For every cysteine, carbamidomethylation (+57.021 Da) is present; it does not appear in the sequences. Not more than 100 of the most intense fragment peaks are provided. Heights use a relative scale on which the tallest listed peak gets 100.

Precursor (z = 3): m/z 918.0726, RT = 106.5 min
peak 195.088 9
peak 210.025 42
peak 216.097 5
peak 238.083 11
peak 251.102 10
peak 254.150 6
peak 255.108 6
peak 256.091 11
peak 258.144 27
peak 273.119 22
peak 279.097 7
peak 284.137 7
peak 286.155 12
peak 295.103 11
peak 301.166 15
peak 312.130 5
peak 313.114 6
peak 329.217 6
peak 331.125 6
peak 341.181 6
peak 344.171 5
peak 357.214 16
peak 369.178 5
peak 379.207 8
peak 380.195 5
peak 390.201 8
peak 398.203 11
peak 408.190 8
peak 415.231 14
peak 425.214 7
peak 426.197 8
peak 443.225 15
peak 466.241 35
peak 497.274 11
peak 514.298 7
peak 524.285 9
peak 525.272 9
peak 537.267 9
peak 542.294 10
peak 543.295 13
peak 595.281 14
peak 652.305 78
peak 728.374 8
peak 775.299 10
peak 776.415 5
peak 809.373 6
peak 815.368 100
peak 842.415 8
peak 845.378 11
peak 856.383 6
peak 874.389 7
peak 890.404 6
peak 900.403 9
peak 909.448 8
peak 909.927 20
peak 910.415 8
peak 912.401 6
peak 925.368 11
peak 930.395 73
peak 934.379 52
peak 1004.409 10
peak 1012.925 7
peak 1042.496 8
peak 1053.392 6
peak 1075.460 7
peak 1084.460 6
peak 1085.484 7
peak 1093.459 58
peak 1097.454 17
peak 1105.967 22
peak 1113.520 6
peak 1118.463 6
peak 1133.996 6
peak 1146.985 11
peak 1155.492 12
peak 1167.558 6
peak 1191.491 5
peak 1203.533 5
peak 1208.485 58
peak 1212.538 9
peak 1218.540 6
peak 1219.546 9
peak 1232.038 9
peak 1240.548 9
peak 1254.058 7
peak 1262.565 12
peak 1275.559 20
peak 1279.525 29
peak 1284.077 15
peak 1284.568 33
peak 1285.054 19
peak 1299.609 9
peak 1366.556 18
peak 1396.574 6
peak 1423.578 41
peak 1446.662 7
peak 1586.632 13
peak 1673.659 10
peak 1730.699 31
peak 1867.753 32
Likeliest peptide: GQSGLVWR[Deamidated]HGSYGSADYDYGESGFR - very likely
Chemical formula: C121H166N34O41
Calculated mass: 2751.1950 Da
Precursor error: +0.4 ppm
Backbone bonds with an ion: 20 of 24
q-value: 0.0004
Precursor neutral mass: 2751.196 Da
Residues the ladder does not order: G1-Q2, G4-L5, G23-R25
Peak identities: 195.088 internal HG | 216.097 internal QS | 251.102 internal SY | 255.108 b(3)-H2O+ | 256.091 b(3)-NH3+ | 258.144 internal SGL | 273.119 b(3)+ | 279.097 internal DY | 286.155 internal VW | 312.130 b(4)-H2O+ | 313.114 b(4)-NH3+ | 331.125 internal GSAD | 344.171 internal WR[Deamidated] | 357.214 internal SGLV | 379.207 y(3)+ | 408.190 y(7)++ | 415.231 a(5)+ | 425.214 b(5)-H2O+ | 426.197 b(5)-NH3+ | 443.225 b(5)+ | 466.241 y(4)+ | 514.298 a(6)+ | 524.285 b(6)-H2O+ | 525.272 b(6)-NH3+ | 542.294 b(6)+ | 595.281 y(5)+ | 652.305 y(6)+ | 728.374 b(7)+ | 815.368 y(7)+ | 856.383 y(23)+++ | 912.401 precursor-NH3+++ | 925.368 y(17)-H2O++ | 930.395 y(8)+ | 934.379 y(17)++ | 1004.409 y(18)-NH3++ | 1012.925 y(18)++ | 1093.459 y(9)+ | 1097.454 y(19)-NH3++ | 1105.967 y(19)++ | 1146.985 y(20)-NH3++ | 1155.492 y(20)++ | 1203.533 y(21)-NH3++ | 1208.485 y(10)+ | 1232.038 y(22)-NH3++ | 1240.548 y(22)++ | 1275.559 y(23)-NH3++ | 1279.525 y(11)+ | 1366.556 y(12)+ | 1423.578 y(13)+ | 1586.632 y(14)+ | 1673.659 y(15)+ | 1730.699 y(16)+ | 1867.753 y(17)+

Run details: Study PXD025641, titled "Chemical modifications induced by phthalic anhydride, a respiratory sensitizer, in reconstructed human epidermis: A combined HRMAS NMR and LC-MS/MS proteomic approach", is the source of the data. Origin (species): Homo sapiens. The study examines how the respiratory sensitizer phthalic anhydride chemically modifies proteins in a reconstructed human epidermis model. Epidermis samples topically exposed to 13C-labelled phthalic anhydride were analysed by shotgun proteomics to find haptenated residues, alongside a control sample. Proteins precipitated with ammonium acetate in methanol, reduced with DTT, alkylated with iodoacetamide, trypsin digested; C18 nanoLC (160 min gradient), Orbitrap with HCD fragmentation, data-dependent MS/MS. The protease used was trypsin. Analysis was carried out on Q Exactive HF.